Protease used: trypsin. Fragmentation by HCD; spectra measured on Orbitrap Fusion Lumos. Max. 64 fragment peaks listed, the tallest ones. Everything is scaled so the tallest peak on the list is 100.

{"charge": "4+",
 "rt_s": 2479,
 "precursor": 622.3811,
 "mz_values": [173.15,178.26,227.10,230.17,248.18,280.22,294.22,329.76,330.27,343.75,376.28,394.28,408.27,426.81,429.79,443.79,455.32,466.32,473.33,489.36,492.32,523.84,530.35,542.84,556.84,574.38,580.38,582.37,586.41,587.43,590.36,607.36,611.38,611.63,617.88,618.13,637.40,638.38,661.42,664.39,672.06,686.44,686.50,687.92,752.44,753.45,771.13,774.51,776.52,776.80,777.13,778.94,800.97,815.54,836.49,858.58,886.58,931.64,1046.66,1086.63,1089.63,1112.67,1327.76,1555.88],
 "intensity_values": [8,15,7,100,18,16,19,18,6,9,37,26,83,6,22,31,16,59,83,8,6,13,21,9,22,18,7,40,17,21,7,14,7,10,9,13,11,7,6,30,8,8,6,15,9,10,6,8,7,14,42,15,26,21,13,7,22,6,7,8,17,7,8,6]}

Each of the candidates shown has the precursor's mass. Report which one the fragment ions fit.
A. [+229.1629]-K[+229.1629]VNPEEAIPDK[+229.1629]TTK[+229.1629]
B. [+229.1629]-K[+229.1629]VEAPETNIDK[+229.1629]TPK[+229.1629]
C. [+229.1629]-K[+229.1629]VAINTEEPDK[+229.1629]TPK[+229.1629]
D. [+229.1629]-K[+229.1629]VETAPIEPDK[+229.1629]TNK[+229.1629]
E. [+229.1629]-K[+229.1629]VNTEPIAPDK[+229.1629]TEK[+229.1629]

Option B. Ion matches (b and y): 5 for A, 30 for B, 14 for C, 9 for D and 5 for E.

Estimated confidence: 0.99
Annotated peaks: tag ion (230.17); y2 (473.33); b3++ (408.27); y4++ (466.32); y1 (376.28); b4++ (443.79); b8++ (664.39); y10++ (800.97); b4 (886.58); b6++ (556.84); b3 (815.54); b1 (587.43); b1++ (294.22); y3 (574.38); y2-H2O (455.32); y8++ (687.92); b7++ (607.36); y5++ (523.84); y11++ (836.49); p-NH3++++ (618.13); y7++ (637.40); b2++ (343.75); p-H2O++++ (617.88); y9++ (752.44); b12+++ (672.06); b8 (1327.76); b11+++ (638.38); PE internal (227.10); y6++ (580.38); y5 (1046.66); b6 (1112.67); a4 (858.58); b10 (1555.88); y4 (931.64); b5++ (492.32); b2 (686.50)